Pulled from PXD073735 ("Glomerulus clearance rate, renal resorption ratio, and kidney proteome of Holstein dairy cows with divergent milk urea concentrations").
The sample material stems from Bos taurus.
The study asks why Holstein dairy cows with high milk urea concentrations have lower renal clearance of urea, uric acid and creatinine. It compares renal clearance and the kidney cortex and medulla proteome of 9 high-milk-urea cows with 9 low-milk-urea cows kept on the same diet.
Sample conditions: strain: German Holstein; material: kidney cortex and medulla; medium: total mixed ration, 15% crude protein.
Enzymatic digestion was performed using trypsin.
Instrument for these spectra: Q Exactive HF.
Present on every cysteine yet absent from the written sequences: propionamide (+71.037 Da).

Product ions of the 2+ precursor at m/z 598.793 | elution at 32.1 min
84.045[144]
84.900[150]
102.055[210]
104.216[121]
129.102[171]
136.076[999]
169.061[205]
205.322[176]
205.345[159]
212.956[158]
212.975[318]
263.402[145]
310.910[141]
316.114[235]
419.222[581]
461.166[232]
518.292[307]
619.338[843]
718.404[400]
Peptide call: EGEYVTVGTNK
Reliability: very high, 99%
PTMs: none
Formula: C51H81N13O20
Theoretical neutral mass: 1195.5721 Da
Bond coverage: 5 of 10
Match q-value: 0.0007
Organism: Bos taurus
Assignments:
136.076 → Imm-Y
619.338 → y6
419.222 → y4
718.404 → y7
518.292 → y5
316.114 → b3
461.166 → b4-18
102.055 → a1
169.061 → b2-18
129.102 → y1-18
84.045 → Imm-E-18